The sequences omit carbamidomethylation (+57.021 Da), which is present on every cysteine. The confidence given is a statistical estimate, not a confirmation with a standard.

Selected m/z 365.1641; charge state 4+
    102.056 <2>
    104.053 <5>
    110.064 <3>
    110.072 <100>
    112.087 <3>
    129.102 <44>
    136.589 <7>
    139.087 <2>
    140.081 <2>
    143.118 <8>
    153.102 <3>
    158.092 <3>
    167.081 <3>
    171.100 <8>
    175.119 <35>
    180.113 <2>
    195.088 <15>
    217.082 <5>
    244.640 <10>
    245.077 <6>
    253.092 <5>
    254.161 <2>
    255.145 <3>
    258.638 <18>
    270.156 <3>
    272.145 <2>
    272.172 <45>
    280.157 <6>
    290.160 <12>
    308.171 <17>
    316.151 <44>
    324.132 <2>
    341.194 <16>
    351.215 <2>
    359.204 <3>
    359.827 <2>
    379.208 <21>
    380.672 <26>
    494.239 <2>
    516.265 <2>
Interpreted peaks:
- y1, 175.119
- y2, 272.172
- y2++, 136.589
- b2, 195.088
- b3, 308.171
- b4, 379.208
- b5, 516.265
- b5++, 258.638
- b6++, 316.151
- b7++, 380.672
- y1-NH3, 158.092
- y2-H2O, 254.161
- y2-NH3, 255.145
- y3-H3PO4, 341.194
- y3-H3PO4++, 171.100
- b3-H2O, 290.160
- a4, 351.215
- int. DE-CO, 217.082
- int. DE, 245.077
- int. HD, 253.092
- int. AHD, 324.132
- immonium E, 102.056
- immonium M, 104.053
- immonium H, 110.072
- immonium R-NH3, 112.087
Peptide call: HGLAHDEMKS[+79.9663]PR
Est. probability: 99%
Other candidates: none
Molecular formula: C57H93N20O21PS; Calculated mass: 1456.6282 Da; Precursor error: -0.7 ppm; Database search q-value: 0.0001; Protein: Thyroid hormone receptor-associated protein 3 (THRAP3, Q9Y2W1); Residues: 689-700; Taxon: Homo sapiens

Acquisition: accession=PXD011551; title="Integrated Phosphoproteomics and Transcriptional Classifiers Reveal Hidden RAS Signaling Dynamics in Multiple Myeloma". Species of origin: Homo sapiens. Experimental condition: health: multiple myeloma; strain: MM.1S; extract: phosphopeptide enrichment (Fe3+-IMAC). The digesting enzyme was trypsin. MS2 spectra: HCD, acquired on Q Exactive Plus.